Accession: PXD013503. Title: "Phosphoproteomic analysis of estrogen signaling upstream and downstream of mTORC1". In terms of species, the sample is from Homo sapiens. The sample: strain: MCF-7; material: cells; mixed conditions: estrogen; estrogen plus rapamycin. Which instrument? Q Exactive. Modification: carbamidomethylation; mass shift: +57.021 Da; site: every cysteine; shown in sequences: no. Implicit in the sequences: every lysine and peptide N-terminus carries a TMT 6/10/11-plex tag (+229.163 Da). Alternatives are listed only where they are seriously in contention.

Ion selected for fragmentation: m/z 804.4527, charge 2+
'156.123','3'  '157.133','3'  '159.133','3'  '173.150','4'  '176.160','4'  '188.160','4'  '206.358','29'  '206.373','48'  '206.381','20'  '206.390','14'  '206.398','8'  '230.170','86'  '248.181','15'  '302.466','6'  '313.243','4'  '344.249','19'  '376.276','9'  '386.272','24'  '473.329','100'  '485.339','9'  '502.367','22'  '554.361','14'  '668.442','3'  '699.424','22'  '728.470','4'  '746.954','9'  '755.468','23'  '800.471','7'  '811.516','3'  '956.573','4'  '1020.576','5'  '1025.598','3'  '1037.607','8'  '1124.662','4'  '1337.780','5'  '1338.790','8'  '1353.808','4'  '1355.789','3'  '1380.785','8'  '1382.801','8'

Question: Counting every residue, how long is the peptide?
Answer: Length: 9 residues.

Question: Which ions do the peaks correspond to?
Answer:
m/z 376.28: y_1
m/z 473.33: y_2
m/z 699.42: y_4
m/z 800.47: y_5
m/z 956.57: y_6
m/z 386.27: b_1
m/z 485.34: b_2
m/z 1025.60: y_7-H3PO4
m/z 1124.66: y_8-H3PO4
m/z 554.36: b_3-H3PO4
m/z 811.52: b_5-H3PO4
m/z 1037.61: b_7-H3PO4
m/z 755.47: parent-H3PO4++
m/z 230.17: intact tag

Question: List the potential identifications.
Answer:
* RVS[Phospho]RTPEPK [fairly confident]
* RVSRT[Phospho]PEPK [doubtful]
Localization is not certain.